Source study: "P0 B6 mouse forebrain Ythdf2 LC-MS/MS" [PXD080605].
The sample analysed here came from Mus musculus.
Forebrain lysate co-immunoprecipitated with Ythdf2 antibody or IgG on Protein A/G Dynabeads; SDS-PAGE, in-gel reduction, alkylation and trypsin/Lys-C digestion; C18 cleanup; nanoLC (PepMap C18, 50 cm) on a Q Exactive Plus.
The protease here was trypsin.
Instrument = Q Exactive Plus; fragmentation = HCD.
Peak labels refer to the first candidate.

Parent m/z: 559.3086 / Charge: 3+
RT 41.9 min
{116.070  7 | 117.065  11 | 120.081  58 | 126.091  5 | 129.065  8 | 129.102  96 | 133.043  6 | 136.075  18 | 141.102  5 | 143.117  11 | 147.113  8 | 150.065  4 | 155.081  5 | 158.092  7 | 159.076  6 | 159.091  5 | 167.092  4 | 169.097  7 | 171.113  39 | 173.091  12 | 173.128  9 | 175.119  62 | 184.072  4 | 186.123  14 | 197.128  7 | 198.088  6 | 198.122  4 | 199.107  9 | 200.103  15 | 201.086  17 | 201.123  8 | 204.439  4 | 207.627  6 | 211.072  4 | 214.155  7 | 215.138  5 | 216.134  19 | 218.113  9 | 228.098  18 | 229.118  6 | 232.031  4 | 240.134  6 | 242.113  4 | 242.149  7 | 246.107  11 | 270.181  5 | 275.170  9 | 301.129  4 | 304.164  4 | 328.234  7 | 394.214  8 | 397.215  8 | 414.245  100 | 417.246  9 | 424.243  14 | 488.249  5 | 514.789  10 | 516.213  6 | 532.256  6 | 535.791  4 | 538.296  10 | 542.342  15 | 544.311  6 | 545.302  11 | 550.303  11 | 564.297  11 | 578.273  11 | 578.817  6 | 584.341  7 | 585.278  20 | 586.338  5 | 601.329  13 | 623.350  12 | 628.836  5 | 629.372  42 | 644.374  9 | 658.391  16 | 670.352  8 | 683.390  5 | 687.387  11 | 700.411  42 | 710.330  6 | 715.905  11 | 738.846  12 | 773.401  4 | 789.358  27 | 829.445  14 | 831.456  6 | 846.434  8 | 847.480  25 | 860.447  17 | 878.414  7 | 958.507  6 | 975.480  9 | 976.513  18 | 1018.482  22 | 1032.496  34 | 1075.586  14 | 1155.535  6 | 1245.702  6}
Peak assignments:
117.065 a1
120.081 imm(F)
141.102 int PA-CO
143.117 int GI-CO
158.092 y1-NH3
159.076 int TG
169.097 int PA
171.113 int GI
175.119 y1
186.123 int GK
198.122 int SK-H2O
201.123 int VE-CO
207.627 y4++
216.134 int SK
218.113 a2
228.098 b2-H2O
229.118 int VE
240.134 int PAA
246.107 b2
270.181 int GIV
397.215 y4-NH3
414.245 y4
424.243 y8++
488.249 b5
538.296 y10++
542.342 y5
601.329 b6
623.350 y12++
629.372 y6
683.390 y7-NH3
687.387 y13++
700.411 b7
715.905 y14++
829.445 b8
847.480 y8
958.507 b9-H2O
976.513 b9
1075.586 y10
1245.702 y12
Assignment: [Carbamidomethyl]-STGKGIVEFASKPAAR
Chance of being right: 70%
Precursor neutral mass: 1674.904 Da